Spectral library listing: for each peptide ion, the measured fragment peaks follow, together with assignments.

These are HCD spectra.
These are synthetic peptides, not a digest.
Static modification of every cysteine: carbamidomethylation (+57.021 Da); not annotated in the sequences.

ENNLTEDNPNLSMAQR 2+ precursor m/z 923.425
107.691: 3%
175.119: 15% <y1+>
178.202: 12%
183.629: 8%
226.082: 18% <b2-H2O+>
228.134: 8% <internal NL>
234.707: 7%
244.093: 25% <b2+>
303.177: 11% <y2+>
323.097: 11%
330.290: 7%
340.124: 41% <b3-H2O+>
340.883: 8%
341.110: 17% <b3-NH3+>
347.262: 7%
349.344: 7%
358.136: 30% <b3+>
370.307: 9%
374.215: 15% <y3+>
391.157: 8%
407.869: 8%
471.213: 8%
492.138: 8%
503.266: 8%
505.255: 18% <y4+>
532.028: 8%
536.248: 8%
554.256: 10% <b5-H2O+>
592.288: 42% <y5+>
675.559: 8%
705.374: 10% <y6+>
803.153: 9%
819.428: 7%
899.432: 10% <y8-NH3+>
916.469: 100% <y8+>
1030.510: 53% <y9+>
1049.549: 10%
1127.556: 9%
1139.132: 7%
1145.524: 40%
1155.273: 9%
1256.565: 8% <y11-H2O+>
1274.594: 38%
1318.922: 7%
1359.910: 7%
1375.630: 61% <y12+>
1488.703: 16% <y13+>
1573.754: 11%
1727.870: 7%
1843.689: 8%
Confidence in the match: firm, 99%